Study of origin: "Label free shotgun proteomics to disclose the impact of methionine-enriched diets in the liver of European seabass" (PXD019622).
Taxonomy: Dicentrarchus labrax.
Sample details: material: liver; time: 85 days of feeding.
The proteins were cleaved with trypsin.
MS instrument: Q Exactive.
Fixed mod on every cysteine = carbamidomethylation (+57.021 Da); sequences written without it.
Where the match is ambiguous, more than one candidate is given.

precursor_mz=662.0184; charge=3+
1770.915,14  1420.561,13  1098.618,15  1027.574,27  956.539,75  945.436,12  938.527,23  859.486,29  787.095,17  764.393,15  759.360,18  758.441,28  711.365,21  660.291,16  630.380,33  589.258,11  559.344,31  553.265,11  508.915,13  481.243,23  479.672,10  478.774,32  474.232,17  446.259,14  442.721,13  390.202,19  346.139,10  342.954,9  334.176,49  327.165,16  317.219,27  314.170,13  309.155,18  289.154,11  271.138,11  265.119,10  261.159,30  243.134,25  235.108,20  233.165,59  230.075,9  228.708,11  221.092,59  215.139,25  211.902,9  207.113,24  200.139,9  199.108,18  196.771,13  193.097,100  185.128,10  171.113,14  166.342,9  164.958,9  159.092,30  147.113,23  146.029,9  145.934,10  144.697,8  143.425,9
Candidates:
* GYIFLEYAAPTQALEAVK (confidence 99%)
Molecular formula: C94H142N20O27 | Intensity explained: 70% | Backbone bonds with an ion: 13 of 17 | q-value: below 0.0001 | Protein: Eukaryotic translation initiation factor 3 subunit B (EIF3B, A0A8C4FBR0) | Precursor neutral mass: 1983.033 Da | Order not fixed by the main ion series: G1-Y2, L5-Y7, A16-V17
Labelled peaks: 147.11 [y1+], 317.22 [y3+], 446.26 [y4+], 559.34 [y5+], 630.38 [y6+], 758.44 [y7+], 859.49 [y8+], 956.54 [y9+], 478.77 [y9++], 1027.57 [y10+], 1098.62 [y11+], 221.09 [b2+], 334.18 [b3+], 481.24 [b4+], 938.53 [y9-H2O+], 193.10 [a2+], 171.11 [AV internal], 185.13 [AL internal], 199.11 [PT internal], 207.11 [YA-CO internal], 215.14 [LE-CO internal], 233.17 [IF-CO internal], 235.11 [YA internal], 243.13 [LE internal], 261.16 [IF internal], 309.16 [PTQ-H2O internal], 314.17 [ALE internal], 327.17 [PTQ internal], 390.20 [FLE internal], 553.27 [FLEY internal]